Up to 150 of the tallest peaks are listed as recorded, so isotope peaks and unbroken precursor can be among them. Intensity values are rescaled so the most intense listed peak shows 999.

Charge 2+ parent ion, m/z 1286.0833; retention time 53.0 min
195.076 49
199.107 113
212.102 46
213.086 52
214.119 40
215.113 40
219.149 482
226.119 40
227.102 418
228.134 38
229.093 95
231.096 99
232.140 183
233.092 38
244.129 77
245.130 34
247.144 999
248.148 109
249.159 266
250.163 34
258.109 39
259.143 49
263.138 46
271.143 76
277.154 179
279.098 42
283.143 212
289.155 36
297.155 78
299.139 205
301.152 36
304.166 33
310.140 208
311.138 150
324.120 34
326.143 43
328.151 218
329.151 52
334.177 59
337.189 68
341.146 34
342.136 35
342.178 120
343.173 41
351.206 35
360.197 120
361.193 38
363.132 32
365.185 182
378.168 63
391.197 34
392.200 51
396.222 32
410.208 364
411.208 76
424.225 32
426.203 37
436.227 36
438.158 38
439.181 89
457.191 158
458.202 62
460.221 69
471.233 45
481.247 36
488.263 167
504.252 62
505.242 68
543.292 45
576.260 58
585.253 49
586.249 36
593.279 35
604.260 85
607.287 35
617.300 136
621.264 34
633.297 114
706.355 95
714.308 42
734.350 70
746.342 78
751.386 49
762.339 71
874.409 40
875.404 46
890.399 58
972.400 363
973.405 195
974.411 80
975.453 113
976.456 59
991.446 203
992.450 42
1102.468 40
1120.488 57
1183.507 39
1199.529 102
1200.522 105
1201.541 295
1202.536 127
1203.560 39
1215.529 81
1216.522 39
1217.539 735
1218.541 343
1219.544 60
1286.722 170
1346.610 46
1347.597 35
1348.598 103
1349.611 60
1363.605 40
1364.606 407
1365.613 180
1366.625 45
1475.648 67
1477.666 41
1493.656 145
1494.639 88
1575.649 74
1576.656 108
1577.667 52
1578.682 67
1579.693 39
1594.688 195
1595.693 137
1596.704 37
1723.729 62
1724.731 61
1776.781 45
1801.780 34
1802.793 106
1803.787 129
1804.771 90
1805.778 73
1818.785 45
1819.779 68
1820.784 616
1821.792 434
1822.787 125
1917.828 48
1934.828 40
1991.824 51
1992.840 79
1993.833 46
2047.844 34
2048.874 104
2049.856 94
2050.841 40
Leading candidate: no peptide assigned

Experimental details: Digestion protease: trypsin. Note that fragmentation was by HCD.